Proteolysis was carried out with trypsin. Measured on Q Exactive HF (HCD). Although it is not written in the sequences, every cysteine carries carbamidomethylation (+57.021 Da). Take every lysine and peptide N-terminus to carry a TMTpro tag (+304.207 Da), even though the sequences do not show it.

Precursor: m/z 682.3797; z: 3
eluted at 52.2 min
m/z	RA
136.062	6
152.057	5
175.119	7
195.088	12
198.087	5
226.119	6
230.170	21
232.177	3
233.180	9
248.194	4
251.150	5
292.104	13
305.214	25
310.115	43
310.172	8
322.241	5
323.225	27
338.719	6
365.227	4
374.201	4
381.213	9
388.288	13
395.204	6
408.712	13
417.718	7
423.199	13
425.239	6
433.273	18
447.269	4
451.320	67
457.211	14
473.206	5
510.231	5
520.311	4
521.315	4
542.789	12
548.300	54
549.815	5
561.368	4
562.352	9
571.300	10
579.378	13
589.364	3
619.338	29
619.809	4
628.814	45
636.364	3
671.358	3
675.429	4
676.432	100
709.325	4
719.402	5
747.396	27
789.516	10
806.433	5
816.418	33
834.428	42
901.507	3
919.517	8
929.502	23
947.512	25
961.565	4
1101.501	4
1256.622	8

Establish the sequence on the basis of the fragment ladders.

Precursor record: m/z 682.3797 | charge 3+ | neutral mass 2044.117 Da.

y-ion ladder, read starting at the C-terminus, from H2O plus a proton (19.018):
y1 451.320: +432.302 = K(+304.21)
y2 579.378: +128.058 = Q
y3 676.432: +97.054 = P
y4 789.516: +113.084 = L/I
y6 961.565: +172.049 = possibly D + G
Subtracting the last y ion from MH+: 1083.56 = residues not identified by this step

Beginning at a proton (1.007), read the b ions from the N-terminus:
b1 433.273: +432.266 = Q with the terminal +304.21
b2 548.300: +115.027 = D
b3 619.338: +71.038 = A
b4 747.396: +128.058 = Q
b5 834.428: +87.032 = S
b6 947.512: +113.084 = L/I
b? 1256.622: +309.110 = residues not identified by this step

b 947.512 plus y 961.565 differs from the neutral mass plus two protons by 137.05 = H

Result: QDAQSLH<172.049>LPQK, incomplete where a mass is shown. Mass does not tell L from I, so L stands for either.

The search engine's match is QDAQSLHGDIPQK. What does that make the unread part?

GD weighs 172.048, for the gap of 172.049.
Its calculated mass is 2044.120 Da, and the precursor gives 2044.117.

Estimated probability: 0.99
Interpreted peaks: 195.088 int(HG); 226.119 int(PQ); 251.150 int(LH); 305.214 cleaved tag; 310.115 int(HGD); 338.719 y3++; 395.204 int(SLHG); 423.199 int(LHGD); 433.273 b1; 451.320 y1; 542.789 b7++; 548.300 b2; 549.815 y7++; 561.368 y2-H2O; 562.352 y2-NH3; 571.300 b8++; 579.378 y2; 619.338 b3; 619.809 b9-H2O++; 628.814 b9++; 676.432 y3; 719.402 a4; 747.396 b4; 789.516 y4; 806.433 a5; 816.418 b5-H2O; 834.428 b5; 919.517 a6; 929.502 b6-H2O; 947.512 b6; 961.565 y6; 1256.622 b9